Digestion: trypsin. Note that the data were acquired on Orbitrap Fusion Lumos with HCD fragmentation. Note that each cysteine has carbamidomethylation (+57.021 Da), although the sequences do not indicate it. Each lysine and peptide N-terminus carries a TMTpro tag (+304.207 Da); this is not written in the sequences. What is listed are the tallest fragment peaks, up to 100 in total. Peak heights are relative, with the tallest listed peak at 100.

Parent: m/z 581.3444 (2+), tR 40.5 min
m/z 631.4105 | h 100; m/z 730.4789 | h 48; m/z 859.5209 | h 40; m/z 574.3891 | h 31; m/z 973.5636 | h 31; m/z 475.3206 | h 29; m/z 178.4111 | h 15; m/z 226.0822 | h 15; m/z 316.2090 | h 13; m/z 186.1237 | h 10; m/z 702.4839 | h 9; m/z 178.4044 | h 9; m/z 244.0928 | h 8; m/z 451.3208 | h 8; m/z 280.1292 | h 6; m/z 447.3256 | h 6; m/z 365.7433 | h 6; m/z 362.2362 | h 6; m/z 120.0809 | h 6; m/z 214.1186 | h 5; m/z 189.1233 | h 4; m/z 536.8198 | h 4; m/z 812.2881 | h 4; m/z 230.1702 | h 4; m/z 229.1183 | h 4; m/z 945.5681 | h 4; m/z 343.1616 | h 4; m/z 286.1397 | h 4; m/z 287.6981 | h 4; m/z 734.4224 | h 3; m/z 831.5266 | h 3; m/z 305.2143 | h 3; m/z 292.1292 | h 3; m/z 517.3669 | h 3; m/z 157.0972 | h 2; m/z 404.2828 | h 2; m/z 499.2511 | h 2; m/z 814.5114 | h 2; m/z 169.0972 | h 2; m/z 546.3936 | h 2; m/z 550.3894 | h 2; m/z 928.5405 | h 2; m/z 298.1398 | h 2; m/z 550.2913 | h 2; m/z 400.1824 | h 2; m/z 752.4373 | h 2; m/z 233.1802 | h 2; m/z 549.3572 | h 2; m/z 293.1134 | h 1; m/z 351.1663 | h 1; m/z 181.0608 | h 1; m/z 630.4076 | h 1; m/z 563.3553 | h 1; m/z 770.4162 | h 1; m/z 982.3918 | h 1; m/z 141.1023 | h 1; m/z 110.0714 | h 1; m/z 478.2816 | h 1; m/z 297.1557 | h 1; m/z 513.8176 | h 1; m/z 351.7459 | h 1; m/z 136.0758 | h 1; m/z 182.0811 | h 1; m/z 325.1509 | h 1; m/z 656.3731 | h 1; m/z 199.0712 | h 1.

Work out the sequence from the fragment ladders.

The precursor at m/z 581.3444 with charge 2+ has a neutral mass of 1160.674 Da.

b ladder from the N-terminus, baseline proton = 1.007:
b1 362.2362: +361.2289 = G with the terminal +304.21
b2 475.3206: +113.0844 = L/I
b3 574.3891: +99.0685 = V
b4 631.4105: +57.0214 = G
b5 730.4789: +99.0684 = V
b6 859.5209: +129.0420 = E
b7 973.5636: +114.0427 = N
MH+ - H2O - last b ion: 170.11 = maybe A + V, or G + L/I; order not shown

Result: GLVGVEN[170.11], incomplete where a mass is shown. L stands for leucine or isoleucine, which have the same mass.

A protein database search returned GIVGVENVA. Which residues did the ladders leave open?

170.11 Da is VA, whose residues add up to 170.106.
Peptide mass: 1160.673 Da (calculated).

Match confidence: confident, 99%
Peaks accounted for: y2 at 189.1233 | b1 at 362.2362 | b2 at 475.3206 | b3 at 574.3891 | b4 at 631.4105 | b5 at 730.4789 | b6 at 859.5209 | b7 at 973.5636 | y3-NH3 at 286.1397 | a2 at 447.3256 | a3 at 546.3936 | a5 at 702.4839 | a6 at 831.5266 | a7 at 945.5681 | int VG at 157.0972 | int NV-CO at 186.1237 | int NV at 214.1186 | int EN-H2O at 226.0822 | int VE at 229.1183 | int EN at 244.0928 | int VEN-H2O at 325.1509 | int VEN at 343.1616 | int GVEN at 400.1824 | cleaved tag at 305.2143